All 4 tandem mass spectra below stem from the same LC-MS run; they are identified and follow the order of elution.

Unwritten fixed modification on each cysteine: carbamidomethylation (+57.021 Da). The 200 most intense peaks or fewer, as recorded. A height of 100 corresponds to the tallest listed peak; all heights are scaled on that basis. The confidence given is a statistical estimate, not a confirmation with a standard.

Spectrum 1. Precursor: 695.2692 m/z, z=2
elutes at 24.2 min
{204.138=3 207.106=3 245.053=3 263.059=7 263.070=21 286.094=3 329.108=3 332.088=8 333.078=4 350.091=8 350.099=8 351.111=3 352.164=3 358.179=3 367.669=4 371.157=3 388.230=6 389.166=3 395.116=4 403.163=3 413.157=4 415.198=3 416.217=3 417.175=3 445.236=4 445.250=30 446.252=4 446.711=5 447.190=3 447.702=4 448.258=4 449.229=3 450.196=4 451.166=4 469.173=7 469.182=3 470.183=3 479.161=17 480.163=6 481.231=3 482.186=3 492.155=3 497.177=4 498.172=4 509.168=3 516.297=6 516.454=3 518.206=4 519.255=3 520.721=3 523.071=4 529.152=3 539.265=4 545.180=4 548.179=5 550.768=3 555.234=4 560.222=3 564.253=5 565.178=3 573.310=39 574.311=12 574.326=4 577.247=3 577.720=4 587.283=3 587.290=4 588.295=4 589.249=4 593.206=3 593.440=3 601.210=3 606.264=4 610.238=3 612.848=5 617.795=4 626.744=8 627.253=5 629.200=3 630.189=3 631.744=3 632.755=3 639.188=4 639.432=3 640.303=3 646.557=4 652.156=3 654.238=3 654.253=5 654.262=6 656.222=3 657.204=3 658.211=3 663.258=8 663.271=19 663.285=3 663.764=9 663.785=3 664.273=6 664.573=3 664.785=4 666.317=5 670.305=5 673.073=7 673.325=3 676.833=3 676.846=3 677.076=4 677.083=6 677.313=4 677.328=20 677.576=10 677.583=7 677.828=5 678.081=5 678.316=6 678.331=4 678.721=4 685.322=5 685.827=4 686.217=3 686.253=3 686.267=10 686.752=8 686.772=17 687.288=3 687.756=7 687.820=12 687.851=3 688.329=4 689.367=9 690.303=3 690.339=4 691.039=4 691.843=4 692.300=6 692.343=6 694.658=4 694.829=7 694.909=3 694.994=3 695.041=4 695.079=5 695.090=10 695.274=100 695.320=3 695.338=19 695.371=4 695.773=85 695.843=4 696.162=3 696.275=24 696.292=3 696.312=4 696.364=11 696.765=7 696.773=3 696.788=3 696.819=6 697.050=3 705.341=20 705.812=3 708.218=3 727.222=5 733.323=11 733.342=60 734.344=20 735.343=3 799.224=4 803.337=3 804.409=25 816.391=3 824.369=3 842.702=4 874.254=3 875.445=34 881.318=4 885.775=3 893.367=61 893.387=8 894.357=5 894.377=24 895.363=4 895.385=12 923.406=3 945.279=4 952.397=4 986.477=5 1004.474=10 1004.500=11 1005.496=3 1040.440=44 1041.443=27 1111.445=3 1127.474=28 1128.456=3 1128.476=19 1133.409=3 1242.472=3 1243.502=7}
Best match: M(ox)DSFCCGAGGGVR (firm, 99%)
Chemical formula: C53H84N18O20S3 | Calculated monoisotopic mass: 1388.5271 Da | Mass error: -2.4 ppm | Share of listed intensity explained: 39% | Backbone bonds with an ion: 8 of 12 | Measured neutral mass: 1388.524 Da
Annotated peaks: 695.274 -> prec^2+, 893.367 -> y(9), 733.342 -> y(8), 1040.440 -> y(10), 573.310 -> y(7), 445.250 -> y(5), 1127.474 -> y(11), 1041.443 -> y(10) M+1, 894.377 -> y(9) M+1, 263.070 -> b(2), 734.344 -> y(8) M+1, 1128.476 -> y(11) M+1, 663.271 -> prec-64^2+, 479.161 -> b(4)-18, 895.385 -> y(9) M+2, 574.311 -> y(7) M+1, 686.267 -> prec-18^2+, 332.088 -> b(3)-18, 686.752 -> prec-17^2+, 350.099 -> b(3), 480.163 -> b(4)-18 M+1, 388.230 -> y(4), 446.252 -> y(5) M+1, 555.234 -> y(11)-18^2+, 639.188 -> b(5)-18, 799.224 -> b(6)-18, 447.190 -> y(9)^2+, 874.254 -> b(7), 520.721 -> y(10)^2+, 657.204 -> b(5), 735.343 -> y(8) M+2, 593.206 -> b(5)-64

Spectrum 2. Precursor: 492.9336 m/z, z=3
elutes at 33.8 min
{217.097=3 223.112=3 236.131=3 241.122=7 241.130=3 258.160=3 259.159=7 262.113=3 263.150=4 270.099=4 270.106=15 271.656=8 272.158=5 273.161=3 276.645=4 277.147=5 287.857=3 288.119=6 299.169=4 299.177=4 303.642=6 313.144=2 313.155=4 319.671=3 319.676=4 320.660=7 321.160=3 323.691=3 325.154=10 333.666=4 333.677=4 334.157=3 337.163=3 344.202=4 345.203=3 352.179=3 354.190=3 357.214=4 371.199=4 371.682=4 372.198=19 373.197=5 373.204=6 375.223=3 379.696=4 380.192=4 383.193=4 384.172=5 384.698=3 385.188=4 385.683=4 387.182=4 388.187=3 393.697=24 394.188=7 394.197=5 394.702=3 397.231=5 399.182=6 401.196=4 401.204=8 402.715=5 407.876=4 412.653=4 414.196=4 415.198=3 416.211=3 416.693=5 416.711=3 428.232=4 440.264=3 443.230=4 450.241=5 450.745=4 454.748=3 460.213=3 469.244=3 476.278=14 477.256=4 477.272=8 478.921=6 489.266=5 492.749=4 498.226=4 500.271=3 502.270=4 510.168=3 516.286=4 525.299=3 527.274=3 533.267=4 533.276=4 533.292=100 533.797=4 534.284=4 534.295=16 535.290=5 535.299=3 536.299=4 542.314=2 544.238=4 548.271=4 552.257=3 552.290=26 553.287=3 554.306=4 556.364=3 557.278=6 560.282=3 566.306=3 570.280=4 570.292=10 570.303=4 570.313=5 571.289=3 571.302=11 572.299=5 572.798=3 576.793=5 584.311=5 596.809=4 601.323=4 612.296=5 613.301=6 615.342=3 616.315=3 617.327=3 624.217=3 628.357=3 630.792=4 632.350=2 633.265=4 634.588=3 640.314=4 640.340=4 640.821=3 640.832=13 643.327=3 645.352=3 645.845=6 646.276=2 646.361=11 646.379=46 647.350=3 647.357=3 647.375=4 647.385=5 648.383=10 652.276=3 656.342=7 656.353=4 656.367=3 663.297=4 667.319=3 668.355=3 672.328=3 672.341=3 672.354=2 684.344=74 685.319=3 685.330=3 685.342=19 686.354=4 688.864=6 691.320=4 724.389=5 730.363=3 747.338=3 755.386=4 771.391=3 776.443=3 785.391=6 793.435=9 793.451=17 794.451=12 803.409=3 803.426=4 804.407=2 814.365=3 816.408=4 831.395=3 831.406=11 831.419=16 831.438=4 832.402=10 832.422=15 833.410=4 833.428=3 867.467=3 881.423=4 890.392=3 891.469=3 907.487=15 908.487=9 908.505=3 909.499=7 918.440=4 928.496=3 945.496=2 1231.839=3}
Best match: TRNPTNFLGTEVK (firm, 99%)
Chemical formula: C64H105N19O21 | Calculated monoisotopic mass: 1475.7732 Da | Mass error: +3.9 ppm | Share of listed intensity explained: 40% | Backbone bonds with an ion: 10 of 12 | Measured neutral mass: 1475.779 Da
Annotated peaks: 533.292 -> y(5), 684.344 -> b(6), 646.379 -> y(6), 552.290 -> b(5)-18, 372.198 -> b(3), 685.342 -> b(6) M+1, 793.451 -> y(7), 534.295 -> y(5) M+1, 907.487 -> y(8), 476.278 -> y(4), 794.451 -> y(7) M+1, 831.406 -> b(7), 832.402 -> b(7) M+1, 908.487 -> y(8) M+1, 401.204 -> internal-LGTE, 288.119 -> internal-GTE, 373.204 -> b(3) M+1, 397.231 -> y(7)^2+, 344.202 -> a(3), 333.666 -> b(6)-18^2+, 276.645 -> b(5)-18^2+, 656.353 -> a(6), 357.214 -> y(3)-18, 601.323 -> y(11)-18^2+, 570.303 -> b(5), 833.410 -> b(7) M+2, 469.244 -> b(4), 323.691 -> y(6)^2+, 375.223 -> y(3), 416.211 -> b(7)^2+, 628.357 -> y(6)-18, 258.160 -> b(2), 416.711 -> b(7)^2+ M+1, 334.157 -> b(6)-17^2+, 667.319 -> b(6)-17, 535.299 -> y(5) M+2, 616.315 -> b(11)^2+, 241.130 -> b(2)-17, 354.190 -> b(3)-18

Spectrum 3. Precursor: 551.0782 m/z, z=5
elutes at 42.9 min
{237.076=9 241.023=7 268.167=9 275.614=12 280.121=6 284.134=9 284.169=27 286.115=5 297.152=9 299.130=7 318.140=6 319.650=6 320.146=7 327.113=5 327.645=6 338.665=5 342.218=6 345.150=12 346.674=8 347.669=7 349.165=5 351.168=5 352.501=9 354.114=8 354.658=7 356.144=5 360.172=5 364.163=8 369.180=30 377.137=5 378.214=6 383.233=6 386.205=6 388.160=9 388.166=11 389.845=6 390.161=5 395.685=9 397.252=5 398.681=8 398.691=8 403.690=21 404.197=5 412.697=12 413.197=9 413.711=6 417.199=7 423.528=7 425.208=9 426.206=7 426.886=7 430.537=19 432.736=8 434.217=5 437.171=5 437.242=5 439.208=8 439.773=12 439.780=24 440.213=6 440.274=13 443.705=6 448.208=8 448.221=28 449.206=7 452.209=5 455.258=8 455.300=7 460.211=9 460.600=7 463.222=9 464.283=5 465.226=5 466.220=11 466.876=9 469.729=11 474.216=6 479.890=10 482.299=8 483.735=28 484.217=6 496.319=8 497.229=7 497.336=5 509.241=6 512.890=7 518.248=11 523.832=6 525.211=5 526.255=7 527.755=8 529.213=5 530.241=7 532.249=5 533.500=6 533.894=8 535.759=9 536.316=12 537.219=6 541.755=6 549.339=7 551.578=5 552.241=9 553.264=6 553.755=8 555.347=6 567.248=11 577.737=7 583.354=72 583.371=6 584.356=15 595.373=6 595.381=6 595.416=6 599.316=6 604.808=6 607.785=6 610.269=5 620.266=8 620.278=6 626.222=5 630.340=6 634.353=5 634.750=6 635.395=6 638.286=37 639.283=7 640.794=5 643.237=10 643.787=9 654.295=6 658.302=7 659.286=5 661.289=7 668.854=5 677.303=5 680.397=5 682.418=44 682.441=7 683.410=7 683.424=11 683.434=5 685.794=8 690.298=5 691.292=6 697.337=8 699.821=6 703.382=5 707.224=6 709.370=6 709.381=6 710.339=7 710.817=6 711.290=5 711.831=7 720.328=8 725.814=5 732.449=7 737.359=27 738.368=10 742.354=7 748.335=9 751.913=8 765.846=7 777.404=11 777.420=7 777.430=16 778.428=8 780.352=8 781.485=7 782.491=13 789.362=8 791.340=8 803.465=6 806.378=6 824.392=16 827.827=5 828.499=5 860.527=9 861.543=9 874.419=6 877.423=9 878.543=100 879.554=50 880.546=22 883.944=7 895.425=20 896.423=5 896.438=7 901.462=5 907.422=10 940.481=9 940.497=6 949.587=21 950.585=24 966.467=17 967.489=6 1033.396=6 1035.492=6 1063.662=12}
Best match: KGEHDAVSAASCTTNCLAPVVSVLHK (firm, 99%)
Chemical formula: C115H191N35O39S2 | Calculated monoisotopic mass: 2750.3480 Da | Mass error: +2.4 ppm | Share of listed intensity explained: 43% | Backbone bonds with an ion: 14 of 25 | Measured neutral mass: 2750.355 Da
Annotated peaks: 878.543 -> y(8), 583.354 -> y(5), 879.554 -> y(8) M+1, 682.418 -> y(6), 638.286 -> b(6), 369.180 -> b(7)^2+, 448.221 -> b(9)^2+, 483.735 -> b(10)^2+, 737.359 -> b(7), 284.169 -> y(2), 950.585 -> y(9) M+1, 403.690 -> b(8)-18^2+, 949.587 -> y(9), 895.425 -> b(9), 966.467 -> b(10), 824.392 -> b(8), 584.356 -> y(5) M+1, 440.274 -> y(8)^2+ M+1, 439.773 -> y(8)^2+, 275.614 -> b(5)-17^2+, 412.697 -> b(8)^2+, 683.424 -> y(6) M+1, 518.248 -> b(11)-18^2+, 567.248 -> b(5), 388.166 -> internal-NCL, 738.368 -> b(7) M+1, 860.527 -> y(8)-18, 413.197 -> b(8)^2+ M+1, 877.423 -> b(9)-18, 284.134 -> b(5)^2+, 268.167 -> internal-APV, 297.152 -> b(3)-18, 720.328 -> b(7)-17, 482.299 -> internal-PVVSV, 439.208 -> b(9)-18^2+, 496.319 -> y(4), 781.485 -> y(7), 806.378 -> b(8)-18, 620.278 -> b(6)-18, 595.381 -> internal-PVVSVL, 1035.492 -> b(11)-18, 319.650 -> b(6)^2+, 397.252 -> y(3), 360.172 -> b(7)-18^2+, 896.423 -> b(9) M+1, 434.217 -> b(4)-18

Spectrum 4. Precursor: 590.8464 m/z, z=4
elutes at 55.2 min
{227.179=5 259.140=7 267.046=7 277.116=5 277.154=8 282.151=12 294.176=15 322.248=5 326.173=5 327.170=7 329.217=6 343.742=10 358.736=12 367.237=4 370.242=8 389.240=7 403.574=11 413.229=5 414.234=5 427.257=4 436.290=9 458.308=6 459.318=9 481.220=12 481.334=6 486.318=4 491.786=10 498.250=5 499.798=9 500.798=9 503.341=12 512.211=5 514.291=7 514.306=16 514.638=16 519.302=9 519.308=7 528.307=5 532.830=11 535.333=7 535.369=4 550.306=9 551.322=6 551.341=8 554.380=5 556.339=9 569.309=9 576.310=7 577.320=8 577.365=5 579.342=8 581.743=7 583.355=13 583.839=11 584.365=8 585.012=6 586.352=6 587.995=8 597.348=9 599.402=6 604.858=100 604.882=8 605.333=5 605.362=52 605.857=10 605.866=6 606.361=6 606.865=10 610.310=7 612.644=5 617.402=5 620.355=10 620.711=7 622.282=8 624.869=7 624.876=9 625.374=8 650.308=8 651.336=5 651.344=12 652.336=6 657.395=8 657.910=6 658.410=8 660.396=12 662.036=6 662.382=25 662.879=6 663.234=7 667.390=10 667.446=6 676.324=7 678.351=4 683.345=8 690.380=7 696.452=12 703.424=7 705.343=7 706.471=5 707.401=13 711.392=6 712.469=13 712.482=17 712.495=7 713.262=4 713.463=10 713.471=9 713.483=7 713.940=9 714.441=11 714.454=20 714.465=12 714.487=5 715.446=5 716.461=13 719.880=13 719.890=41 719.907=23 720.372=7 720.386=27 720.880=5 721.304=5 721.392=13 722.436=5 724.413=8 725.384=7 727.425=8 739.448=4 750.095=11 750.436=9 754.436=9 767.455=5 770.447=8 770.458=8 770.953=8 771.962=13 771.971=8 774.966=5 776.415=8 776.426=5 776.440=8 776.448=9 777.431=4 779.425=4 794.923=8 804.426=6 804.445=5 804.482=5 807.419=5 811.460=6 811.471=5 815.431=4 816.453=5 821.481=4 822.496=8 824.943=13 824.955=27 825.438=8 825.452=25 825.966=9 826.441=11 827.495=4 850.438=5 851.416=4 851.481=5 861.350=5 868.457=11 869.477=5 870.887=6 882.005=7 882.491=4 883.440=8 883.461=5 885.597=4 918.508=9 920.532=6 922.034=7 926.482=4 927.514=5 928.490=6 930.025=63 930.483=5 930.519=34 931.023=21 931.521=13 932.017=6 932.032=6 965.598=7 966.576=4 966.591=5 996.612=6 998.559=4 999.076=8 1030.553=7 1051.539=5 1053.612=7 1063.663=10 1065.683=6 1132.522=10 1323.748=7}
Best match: IIFKPLPIDDPILRQPDLTR (good, 90%)
Chemical formula: C110H182N28O29 | Calculated monoisotopic mass: 2359.3628 Da | Mass error: -2.6 ppm | Share of listed intensity explained: 32% | Backbone bonds with an ion: 10 of 19 | Measured neutral mass: 2359.356 Da
Annotated peaks: 604.858 -> y(10)^2+, 930.025 -> y(16)^2+, 605.362 -> y(10)^2+ M+1, 719.890 -> y(12)^2+, 930.519 -> y(16)^2+ M+1, 824.955 -> y(14)^2+, 720.386 -> y(12)^2+ M+1, 662.382 -> y(11)^2+, 825.452 -> y(14)^2+ M+1, 931.023 -> y(16)^2+ M+2, 712.482 -> b(6), 931.521 -> y(16)^2+ M+3, 868.457 -> y(7)-17, 403.574 -> y(10)^3+, 620.355 -> y(16)^3+, 556.339 -> y(9)^2+, 550.306 -> y(14)^3+, 499.798 -> y(8)^2+, 587.995 -> y(15)^3+, 776.440 -> y(13)^2+, 1323.748 -> y(11), 259.140 -> y(2)-17, 662.879 -> y(11)^2+ M+1, 605.866 -> y(10)^2+ M+2, 586.352 -> prec-18^4+, 711.392 -> y(6)-18, 599.402 -> b(5), 920.532 -> b(16)-17^2+, 326.173 -> internal-PID, 651.336 -> internal-PLPIDD, 816.453 -> y(14)-17^2+, 227.179 -> b(2)

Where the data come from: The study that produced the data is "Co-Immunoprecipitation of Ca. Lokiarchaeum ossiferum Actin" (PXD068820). The sample was taken from Candidatus Lokiarchaeum ossiferum. Experimental condition: material: formaldehyde-crosslinked cell lysate; treatment: IgG beads (control); extract: immunoprecipitation, on-bead digest. Proteolytic enzyme: trypsin. Mass spectrometer: timsTOF HT.